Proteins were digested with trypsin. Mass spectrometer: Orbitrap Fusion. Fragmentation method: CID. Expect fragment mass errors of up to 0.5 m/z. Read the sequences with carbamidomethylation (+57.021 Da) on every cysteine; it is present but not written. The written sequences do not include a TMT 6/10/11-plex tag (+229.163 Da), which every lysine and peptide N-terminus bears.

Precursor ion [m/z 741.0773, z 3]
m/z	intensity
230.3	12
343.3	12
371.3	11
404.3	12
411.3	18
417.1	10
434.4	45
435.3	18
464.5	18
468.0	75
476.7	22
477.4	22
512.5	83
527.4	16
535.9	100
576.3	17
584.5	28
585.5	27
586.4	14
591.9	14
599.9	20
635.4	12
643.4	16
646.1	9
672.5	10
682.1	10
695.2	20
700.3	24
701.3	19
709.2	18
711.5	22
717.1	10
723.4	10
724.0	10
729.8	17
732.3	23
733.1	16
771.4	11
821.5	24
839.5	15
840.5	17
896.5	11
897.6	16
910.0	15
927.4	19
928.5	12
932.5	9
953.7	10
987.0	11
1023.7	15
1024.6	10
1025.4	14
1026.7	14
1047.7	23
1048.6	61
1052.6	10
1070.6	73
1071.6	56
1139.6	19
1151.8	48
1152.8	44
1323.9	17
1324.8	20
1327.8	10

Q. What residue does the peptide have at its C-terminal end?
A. Residue: arginine (R).

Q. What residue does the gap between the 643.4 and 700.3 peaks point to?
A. Delta = 56.9; match: glycine (G) (residue mass 57.0).

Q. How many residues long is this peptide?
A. The peptide is 21 residues long.

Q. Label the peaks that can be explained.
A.
ion	m/z
b1	343.3
y4	404.3
b8(2+)	512.5
y12(2+)	535.9
b3	584.5
y13(2+)	599.9
y14(2+)	635.4
y7	643.4
y8	700.3
y17(2+)	771.4
b6-18	821.5
b6	839.5
b8	1023.7
b8 M+1	1024.6
y12	1070.6
y12 M+1	1071.6
b9	1151.8
b9 M+1	1152.8

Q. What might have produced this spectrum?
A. IQLPASLAQPSGEGPAATAGR, 0.99